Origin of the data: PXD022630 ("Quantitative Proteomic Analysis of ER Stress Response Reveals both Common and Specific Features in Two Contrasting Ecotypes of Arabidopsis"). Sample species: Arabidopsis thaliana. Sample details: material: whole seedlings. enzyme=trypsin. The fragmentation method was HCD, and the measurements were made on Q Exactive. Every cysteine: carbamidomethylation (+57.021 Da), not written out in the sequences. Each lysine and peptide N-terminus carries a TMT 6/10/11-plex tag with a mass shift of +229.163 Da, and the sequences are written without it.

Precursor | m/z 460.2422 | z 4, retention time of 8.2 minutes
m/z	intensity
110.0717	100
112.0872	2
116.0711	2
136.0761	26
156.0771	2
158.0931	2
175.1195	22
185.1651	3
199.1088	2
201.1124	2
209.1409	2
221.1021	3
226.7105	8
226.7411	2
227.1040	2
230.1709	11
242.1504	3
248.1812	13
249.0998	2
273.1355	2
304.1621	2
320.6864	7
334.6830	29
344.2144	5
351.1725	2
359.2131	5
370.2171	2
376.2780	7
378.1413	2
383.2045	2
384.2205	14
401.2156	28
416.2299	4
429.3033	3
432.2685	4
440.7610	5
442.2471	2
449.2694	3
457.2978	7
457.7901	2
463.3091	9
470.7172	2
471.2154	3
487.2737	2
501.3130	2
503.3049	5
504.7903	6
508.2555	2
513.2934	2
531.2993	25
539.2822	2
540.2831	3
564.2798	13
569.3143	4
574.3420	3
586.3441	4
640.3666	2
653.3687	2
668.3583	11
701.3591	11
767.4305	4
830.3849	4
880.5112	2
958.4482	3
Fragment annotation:
175.1195  y1
304.1621  y2
401.2156  y3
201.1124  y3^2
564.2798  y4
351.1725  y5^2
830.3849  y6
958.4482  y7
359.2131  b1
531.2993  b3
668.3583  b4
334.6830  b4^2
767.4305  b5
384.2205  b5^2
880.5112  b6
440.7610  b6^2
504.7903  b7^2
569.3143  b8^2
158.0931  y1-NH3
383.2045  y3-H2O
470.7172  y7-H2O^2
471.2154  y7-NH3^2
442.2471  b2-H2O
513.2934  b3-H2O
432.2685  a2
503.3049  a3
640.3666  a4
199.1088  PE-CO internal
227.1040  PE internal
242.1504  LQ internal
508.2555  LQEH internal
110.0717  imm. H
112.0872  imm. R-NH3
136.0761  imm. Y
230.1709  intact tag
Likeliest peptide: ETAHVLQEHYPER - 90%
PTMs: only the fixed ones
Molecular formula: C78[13C]4H125N22[15N]O25
Monoisotopic mass: 1836.9322 Da
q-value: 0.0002
Observed mass: 1836.940 Da
Order taken from the database: T2-A3